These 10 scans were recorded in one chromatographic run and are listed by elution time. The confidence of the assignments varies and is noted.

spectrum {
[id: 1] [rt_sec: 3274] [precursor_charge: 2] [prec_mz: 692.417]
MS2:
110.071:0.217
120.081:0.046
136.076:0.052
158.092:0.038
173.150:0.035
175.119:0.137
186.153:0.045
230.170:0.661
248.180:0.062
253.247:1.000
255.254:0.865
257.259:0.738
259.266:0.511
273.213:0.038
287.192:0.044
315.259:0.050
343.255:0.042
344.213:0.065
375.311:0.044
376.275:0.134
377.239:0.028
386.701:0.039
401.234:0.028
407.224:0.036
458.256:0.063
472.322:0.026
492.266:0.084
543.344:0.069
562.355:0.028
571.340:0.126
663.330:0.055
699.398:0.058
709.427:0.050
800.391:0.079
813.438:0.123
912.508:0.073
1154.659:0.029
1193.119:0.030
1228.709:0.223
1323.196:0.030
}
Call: (tmt)-GNGIQNVLALR
Assignment confidence: fairly high, 90%
Order not shown by the fragments: L8-L10
Ions assigned:
175.119: y1
472.322: y4
287.192: b1
401.234: b2
458.256: b3
571.340: b4
699.398: b5
813.438: b6
912.508: b7
158.092: y1-17
543.344: a4
230.170: tag ion

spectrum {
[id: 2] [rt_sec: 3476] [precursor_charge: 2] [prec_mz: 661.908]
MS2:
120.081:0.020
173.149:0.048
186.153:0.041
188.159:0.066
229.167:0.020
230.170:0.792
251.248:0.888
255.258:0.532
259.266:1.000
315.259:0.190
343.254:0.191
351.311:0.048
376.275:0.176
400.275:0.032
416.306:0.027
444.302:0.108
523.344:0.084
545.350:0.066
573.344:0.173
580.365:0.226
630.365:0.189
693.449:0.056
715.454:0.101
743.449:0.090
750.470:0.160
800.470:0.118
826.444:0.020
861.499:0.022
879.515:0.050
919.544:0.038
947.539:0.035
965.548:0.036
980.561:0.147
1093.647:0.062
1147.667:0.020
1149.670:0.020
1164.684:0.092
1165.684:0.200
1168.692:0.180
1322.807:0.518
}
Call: (tmt)-LTEGLGFK(tmt)
Assignment confidence: high, 99%
Order not shown by the fragments: none
Ions assigned:
376.275: y1
523.344: y2
580.365: y3
693.449: y4
750.470: y5
879.515: y6
980.561: y7
343.254: b1
444.302: b2
573.344: b3
630.365: b4
743.449: b5
800.470: b6
947.539: b7
861.499: y6-18
315.259: a1
416.306: a2
545.350: a3
715.454: a5
919.544: a7
1322.807: p
120.081: imm(F)
230.170: tag ion

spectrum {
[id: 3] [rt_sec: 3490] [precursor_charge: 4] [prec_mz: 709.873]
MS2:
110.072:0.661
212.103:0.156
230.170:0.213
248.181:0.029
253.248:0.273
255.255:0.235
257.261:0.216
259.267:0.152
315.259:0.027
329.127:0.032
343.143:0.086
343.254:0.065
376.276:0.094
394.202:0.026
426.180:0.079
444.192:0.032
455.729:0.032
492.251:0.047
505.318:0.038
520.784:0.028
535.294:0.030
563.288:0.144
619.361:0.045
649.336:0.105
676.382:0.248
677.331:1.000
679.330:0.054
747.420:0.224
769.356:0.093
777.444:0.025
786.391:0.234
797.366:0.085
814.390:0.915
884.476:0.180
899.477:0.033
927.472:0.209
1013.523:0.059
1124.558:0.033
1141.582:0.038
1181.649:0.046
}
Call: [+229.1629]-IC[+45.9877]ANHLILPNMTVQEHAGNEK[+229.1629]
Assignment confidence: fairly high, 90%
Ions assigned:
376.276: y1
505.318: y2
619.361: y3
676.382: y4
747.420: y5
884.476: y6
1013.523: y7
1141.582: y8
343.254: b1
492.251: b2
563.288: b3
677.331: b4
814.390: b5
927.472: b6
520.784: b7(2+)
1124.558: y8-17
797.366: b5-17
455.729: b6-17(2+)
315.259: a1
535.294: a3
649.336: a4
786.391: a5
899.477: a6
212.103: internal-PN
343.143: internal-PNM
444.192: internal-PNMT
110.072: imm(H)
230.170: tag ion

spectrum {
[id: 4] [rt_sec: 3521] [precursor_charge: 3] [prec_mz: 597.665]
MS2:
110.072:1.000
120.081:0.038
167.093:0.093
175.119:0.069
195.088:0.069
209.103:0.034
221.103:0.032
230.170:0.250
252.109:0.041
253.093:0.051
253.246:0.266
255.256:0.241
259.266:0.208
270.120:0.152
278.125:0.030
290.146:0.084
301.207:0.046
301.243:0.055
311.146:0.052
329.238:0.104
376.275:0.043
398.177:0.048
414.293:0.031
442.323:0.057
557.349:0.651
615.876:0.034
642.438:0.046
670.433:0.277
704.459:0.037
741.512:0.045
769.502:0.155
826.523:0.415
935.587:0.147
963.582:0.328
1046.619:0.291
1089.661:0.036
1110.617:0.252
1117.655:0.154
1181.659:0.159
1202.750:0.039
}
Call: (tmt)-VLDLVGHM(ox)ALVGAHN
Assignment confidence: high, 99%
Order not shown by the fragments: L10-V11, G12-A13, H14-N15
Ions assigned:
270.120: y2
398.177: y4
329.238: b1
442.323: b2
557.349: b3
670.433: b4
769.502: b5
826.523: b6
963.582: b7
1110.617: b8
1181.659: b9
252.109: y2-18
253.093: y2-17
1046.619: b8-64
1117.655: b9-64
301.243: a1
642.438: a4
741.512: a5
935.587: a7
167.093: internal-GH-28
195.088: internal-GH
209.103: internal-AH
110.072: imm(H)
230.170: tag ion

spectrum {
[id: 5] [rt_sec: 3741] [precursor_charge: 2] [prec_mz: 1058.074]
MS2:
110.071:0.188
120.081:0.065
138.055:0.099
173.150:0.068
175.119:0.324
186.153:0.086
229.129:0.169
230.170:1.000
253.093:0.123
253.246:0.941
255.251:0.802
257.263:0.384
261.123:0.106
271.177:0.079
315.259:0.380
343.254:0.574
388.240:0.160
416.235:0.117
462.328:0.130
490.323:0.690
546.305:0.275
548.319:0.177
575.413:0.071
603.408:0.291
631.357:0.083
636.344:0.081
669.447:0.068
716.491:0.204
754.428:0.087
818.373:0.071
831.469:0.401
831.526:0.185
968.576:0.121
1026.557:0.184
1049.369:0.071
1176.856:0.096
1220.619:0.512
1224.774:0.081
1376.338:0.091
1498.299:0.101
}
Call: (tmt)-LFLLDHHDSIM(ox)PYLR
Assignment confidence: medium, 65%
Runners-up: (tmt)-LFILDHHDSLM(ox)PYLR, very low, 35%
Ions assigned, assuming the first:
175.119: y1
548.319: y4
343.254: b1
490.323: b2
603.408: b3
716.491: b4
968.576: b6
271.177: y2-17
631.357: y5-64
831.469: y7-64
1220.619: y10-64
315.259: a1
462.328: a2
575.413: a3
110.071: imm(H)
120.081: imm(F)
230.170: tag ion

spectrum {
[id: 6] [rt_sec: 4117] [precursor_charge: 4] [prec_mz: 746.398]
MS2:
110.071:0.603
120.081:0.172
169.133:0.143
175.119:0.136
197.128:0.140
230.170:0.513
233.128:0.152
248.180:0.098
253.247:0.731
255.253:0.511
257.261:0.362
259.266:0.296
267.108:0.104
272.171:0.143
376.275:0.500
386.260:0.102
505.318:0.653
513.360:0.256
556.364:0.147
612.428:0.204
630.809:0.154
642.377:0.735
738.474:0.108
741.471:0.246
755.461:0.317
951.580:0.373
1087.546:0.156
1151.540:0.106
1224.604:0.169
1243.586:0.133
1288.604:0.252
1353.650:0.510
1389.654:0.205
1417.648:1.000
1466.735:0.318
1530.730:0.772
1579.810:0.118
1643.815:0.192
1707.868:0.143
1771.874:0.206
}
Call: [+229.1629]-LGLVEC[+45.9877]M[+15.9949]NHELLQPYPVLHEK[+229.1629]
Assignment confidence: fairly high, 90%
Ions assigned:
376.275: y1
505.318: y2
642.377: y3
755.461: y4
951.580: y6
513.360: b3
612.428: b4
741.471: b5
1151.540: b8
1288.604: b9
1417.648: b10
1530.730: b11
1643.815: b12
1771.874: b13
1087.546: b8-64
1224.604: b9-64
1353.650: b10-64
1466.735: b11-64
1579.810: b12-64
1707.868: b13-64
1389.654: a10
169.133: internal-PV-28
197.128: internal-PV
267.108: internal-HE
110.071: imm(H)
230.170: tag ion

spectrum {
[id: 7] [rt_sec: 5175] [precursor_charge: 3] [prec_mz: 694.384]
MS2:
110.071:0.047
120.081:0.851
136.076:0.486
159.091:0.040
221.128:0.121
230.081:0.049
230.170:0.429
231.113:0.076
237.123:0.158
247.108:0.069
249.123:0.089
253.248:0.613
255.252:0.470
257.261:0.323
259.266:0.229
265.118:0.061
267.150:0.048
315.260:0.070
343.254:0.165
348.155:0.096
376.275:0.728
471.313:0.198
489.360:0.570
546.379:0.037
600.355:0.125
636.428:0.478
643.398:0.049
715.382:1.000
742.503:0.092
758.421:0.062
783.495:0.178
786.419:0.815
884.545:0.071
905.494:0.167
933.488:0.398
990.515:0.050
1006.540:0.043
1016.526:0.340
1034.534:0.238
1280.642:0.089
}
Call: (tmt)-LQEDAFTYTFFLK(tmt)
Assignment confidence: high, 99%
Order not shown by the fragments: none
Ions assigned:
376.275: y1
489.360: y2
636.428: y3
783.495: y4
884.545: y5
343.254: b1
471.313: b2
600.355: b3
715.382: b4
786.419: b5
933.488: b6
1034.534: b7
1016.526: b7-18
1280.642: b9-18
315.260: a1
758.421: a5
905.494: a6
1006.540: a7
221.128: internal-FT-28
231.113: internal-FT-18
237.123: internal-TY-28
247.108: internal-TY-18
249.123: internal-FT
265.118: internal-TY
120.081: imm(F)
136.076: imm(Y)
230.170: tag ion

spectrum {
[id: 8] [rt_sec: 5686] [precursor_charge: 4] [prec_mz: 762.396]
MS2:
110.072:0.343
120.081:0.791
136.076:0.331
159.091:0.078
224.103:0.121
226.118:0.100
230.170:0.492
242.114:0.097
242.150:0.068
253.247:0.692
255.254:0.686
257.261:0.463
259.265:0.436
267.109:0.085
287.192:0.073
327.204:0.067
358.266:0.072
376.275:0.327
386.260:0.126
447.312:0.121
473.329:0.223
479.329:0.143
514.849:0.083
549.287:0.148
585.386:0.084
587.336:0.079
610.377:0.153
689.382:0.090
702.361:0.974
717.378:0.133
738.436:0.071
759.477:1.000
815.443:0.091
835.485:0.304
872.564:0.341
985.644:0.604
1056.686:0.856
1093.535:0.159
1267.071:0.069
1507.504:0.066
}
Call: (tmt)-GVSNDLYDFLQAFFVEHPQYAK(tmt)
Assignment confidence: high, 99%
Order not shown by the fragments: S3-N4, Y7-D8, F9-H17
Ions assigned:
376.275: y1
447.312: y2
610.377: y3
738.436: y4
835.485: y5
287.192: b1
386.260: b2
587.336: b4
702.361: b5
815.443: b6
1093.535: b8
358.266: a2
110.072: imm(H)
120.081: imm(F)
136.076: imm(Y)
230.170: tag ion

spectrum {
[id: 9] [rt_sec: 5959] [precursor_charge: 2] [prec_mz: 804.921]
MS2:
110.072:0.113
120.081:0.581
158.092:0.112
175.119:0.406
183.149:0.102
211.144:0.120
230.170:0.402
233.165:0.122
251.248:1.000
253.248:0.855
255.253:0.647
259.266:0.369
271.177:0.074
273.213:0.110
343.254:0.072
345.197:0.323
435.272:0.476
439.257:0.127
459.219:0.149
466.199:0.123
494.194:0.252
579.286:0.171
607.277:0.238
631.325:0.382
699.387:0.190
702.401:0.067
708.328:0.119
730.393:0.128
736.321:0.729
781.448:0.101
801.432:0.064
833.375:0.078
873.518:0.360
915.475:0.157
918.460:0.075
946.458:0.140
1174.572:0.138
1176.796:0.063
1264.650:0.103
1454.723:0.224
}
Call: [+229.1629]-DC[+45.9877]LEPLLDFLR
Assignment confidence: fairly high, 90%
Ions assigned:
175.119: y1
435.272: y3
873.518: y7
1264.650: y10
345.197: b1
494.194: b2
607.277: b3
736.321: b4
833.375: b5
946.458: b6
1174.572: b8
158.092: y1-17
271.177: y2-17
466.199: a2
579.286: a3
708.328: a4
918.460: a6
183.149: internal-PL-28
211.144: internal-PL
439.257: internal-PLLD
120.081: imm(F)
230.170: tag ion

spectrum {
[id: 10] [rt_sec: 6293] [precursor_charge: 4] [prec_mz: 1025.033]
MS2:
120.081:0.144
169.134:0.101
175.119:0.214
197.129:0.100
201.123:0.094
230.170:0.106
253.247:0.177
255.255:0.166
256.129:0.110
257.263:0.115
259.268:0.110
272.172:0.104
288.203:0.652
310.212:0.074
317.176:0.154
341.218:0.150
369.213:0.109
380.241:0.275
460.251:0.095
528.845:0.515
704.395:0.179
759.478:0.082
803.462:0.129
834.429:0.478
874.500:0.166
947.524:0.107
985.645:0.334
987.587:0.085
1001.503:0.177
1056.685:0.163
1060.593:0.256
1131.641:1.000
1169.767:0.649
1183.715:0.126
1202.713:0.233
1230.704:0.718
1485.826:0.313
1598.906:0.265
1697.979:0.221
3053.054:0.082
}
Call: (tmt)-FREGDIIAVPTGIVFWM(ox)YNDQDTPVIAVSLTDIR
Assignment confidence: fairly high, 90%
Order not shown by the fragments: F1-D5, P10-G12, F15-T23, P24-V25, S29-D32
Ions assigned:
175.119: y1
288.203: y2
704.395: y6
803.462: y7
874.500: y8
987.587: y9
1183.715: y11
834.429: b5
947.524: b6
1060.593: b7
1131.641: b8
1230.704: b9
1485.826: b12
1598.906: b13
1697.979: b14
1202.713: a9
169.134: internal-VP-28
197.129: internal-VP
201.123: internal-SL
256.129: internal-PTG
310.212: internal-PVI
369.213: internal-AVPT
120.081: imm(F)
230.170: tag ion

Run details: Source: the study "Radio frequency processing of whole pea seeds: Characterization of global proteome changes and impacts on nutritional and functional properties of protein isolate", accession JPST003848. The sample derives from Lathyrus oleraceus subsp. oleraceus. Sample conditions: material: seed protein isolate. Digestion protease: trypsin. Instrument: Q Exactive.